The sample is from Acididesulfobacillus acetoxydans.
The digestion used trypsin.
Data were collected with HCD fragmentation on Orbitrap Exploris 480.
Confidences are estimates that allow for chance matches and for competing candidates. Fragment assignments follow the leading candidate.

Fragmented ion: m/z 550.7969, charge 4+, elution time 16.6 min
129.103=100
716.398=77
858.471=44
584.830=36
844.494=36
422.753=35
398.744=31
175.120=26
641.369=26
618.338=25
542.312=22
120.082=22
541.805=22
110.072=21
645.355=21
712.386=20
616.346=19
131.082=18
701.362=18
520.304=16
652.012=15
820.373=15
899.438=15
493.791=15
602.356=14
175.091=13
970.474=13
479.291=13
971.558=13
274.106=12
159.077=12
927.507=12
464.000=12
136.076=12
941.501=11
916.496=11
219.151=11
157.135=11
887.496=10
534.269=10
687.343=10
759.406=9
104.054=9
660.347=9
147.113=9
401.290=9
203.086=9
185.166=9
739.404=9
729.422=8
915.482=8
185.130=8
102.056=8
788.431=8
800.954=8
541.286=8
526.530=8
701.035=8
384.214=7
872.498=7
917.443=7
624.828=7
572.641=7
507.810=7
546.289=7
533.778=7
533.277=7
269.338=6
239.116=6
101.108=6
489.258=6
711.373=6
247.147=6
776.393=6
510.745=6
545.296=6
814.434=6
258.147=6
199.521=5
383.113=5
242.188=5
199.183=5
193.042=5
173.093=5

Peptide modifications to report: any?
The answer is no.

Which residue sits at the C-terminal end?
Arginine, i.e. R.

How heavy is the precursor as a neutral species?
With 1.00728 as the proton mass, (m/z − 1.00728) × 4 = 2199.158 Da.

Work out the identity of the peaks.
101.108 imm K | 102.056 imm E | 110.072 imm H | 120.082 imm F | 136.076 imm Y | 175.120 y1 | 219.151 a2 | 247.147 b2 | 398.744 y7(2+) | 464.000 y16(4+) | 489.258 y17(4+) | 520.304 y9(2+) | 546.289 parent-H2O(4+) | 572.641 y15(3+) | 584.830 y10(2+) | 618.338 y16(3+) | 641.369 y11(2+) | 652.012 y17(3+) | 701.035 y18(3+) | 800.954 y14(2+) | 820.373 b7 | 858.471 y15(2+)

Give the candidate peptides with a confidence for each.
VFTHDGYVLEKDGRPIPTR [near certain, 99%]
Apparently also in the isolation window: SGIKAEDLIR (2+, m/z 551.32): 258.147 b3 | 401.290 y3 | 645.355 y5 | 716.398 y6 | 814.434 b8 | 844.494 y7